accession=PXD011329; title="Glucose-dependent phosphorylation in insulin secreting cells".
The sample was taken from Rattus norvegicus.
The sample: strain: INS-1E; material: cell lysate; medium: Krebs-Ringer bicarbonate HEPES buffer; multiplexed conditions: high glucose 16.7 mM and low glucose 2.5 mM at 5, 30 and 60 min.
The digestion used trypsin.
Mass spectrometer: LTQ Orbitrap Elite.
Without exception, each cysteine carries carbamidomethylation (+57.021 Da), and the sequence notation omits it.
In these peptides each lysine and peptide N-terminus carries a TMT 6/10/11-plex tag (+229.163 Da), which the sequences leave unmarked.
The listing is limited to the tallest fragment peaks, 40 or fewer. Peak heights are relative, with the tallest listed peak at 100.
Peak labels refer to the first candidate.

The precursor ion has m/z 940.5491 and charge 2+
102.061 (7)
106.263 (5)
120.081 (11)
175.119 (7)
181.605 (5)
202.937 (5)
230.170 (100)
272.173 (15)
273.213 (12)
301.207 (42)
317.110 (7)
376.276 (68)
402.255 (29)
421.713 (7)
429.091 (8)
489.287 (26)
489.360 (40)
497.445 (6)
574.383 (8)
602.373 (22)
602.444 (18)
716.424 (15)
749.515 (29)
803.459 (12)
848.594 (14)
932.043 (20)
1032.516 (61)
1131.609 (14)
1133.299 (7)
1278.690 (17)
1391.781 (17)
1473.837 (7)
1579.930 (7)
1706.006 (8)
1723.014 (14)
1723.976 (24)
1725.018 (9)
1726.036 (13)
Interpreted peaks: immonium F (120.081); whole tag (230.170); a1+ (273.213); b1+ (301.207); SND internal (317.110); y1+ (376.276); b2+ (402.255); b3+ (489.287); y2+ (489.360); b4+ (602.373); y3+ (602.444); y4+ (749.515); precursor-NH3++ (932.043); b8+ (1032.516)
Proposed sequence: ATSLNSNDVFILK [secure, 99%]
Precursor error: +0.8 ppm | Explained intensity: 66% | Cleavages seen: 9 of 12 | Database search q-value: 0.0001 | Observed mass: 1879.084 Da | Order not fixed by the main ion series: N5-D8